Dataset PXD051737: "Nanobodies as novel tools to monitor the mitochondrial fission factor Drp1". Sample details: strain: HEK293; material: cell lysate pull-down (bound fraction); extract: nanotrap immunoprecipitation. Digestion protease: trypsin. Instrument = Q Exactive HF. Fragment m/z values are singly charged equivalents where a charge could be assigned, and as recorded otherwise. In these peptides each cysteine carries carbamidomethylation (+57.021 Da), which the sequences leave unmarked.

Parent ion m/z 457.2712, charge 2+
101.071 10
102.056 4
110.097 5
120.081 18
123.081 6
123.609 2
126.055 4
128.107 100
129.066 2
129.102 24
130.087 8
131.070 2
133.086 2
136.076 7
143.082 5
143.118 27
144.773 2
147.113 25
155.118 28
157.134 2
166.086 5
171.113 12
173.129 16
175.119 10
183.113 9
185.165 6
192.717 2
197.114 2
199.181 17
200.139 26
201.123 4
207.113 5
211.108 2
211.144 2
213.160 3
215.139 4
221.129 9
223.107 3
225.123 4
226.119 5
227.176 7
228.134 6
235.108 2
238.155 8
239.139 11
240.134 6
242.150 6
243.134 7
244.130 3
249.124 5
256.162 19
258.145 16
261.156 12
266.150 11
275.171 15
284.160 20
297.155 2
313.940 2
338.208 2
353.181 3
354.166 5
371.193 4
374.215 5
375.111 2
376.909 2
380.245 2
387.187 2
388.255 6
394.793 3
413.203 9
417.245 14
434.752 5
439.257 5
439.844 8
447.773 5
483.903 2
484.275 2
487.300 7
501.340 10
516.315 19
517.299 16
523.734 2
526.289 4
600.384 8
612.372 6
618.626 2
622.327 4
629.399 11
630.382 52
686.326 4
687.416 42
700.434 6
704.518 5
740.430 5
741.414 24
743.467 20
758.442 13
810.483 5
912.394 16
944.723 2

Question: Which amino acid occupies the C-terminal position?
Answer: Lysine, i.e. K.

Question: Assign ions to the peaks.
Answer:
ion	m/z
y1+ +K	147.113
y2+ +Q	275.171
y3+ +I	388.255
y4+ +L	501.340
y5+ +E	630.382
y6+ +Q	758.442
b2+ +(+42.01)-LQ	284.160
b3+ +E	413.203
b4+ +L	526.289
y1-H2O+	129.102
y1-NH3+	130.087
y2-NH3+	258.145
y5-H2O+	612.372
y6-H2O+	740.430
y6-NH3+	741.414
b2-H2O+	266.150
a1+	128.107
a2+	256.162
int QEL-H2O	353.181
int QEL	371.193
int QELI	484.275
imm. Q	101.071
imm. E	102.056

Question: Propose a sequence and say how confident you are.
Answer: (+42.01)-LQELIQK (very likely)

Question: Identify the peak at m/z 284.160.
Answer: For m/z 284.160, the assignment is b2+: the first 2 residues (LQ), charge 1+.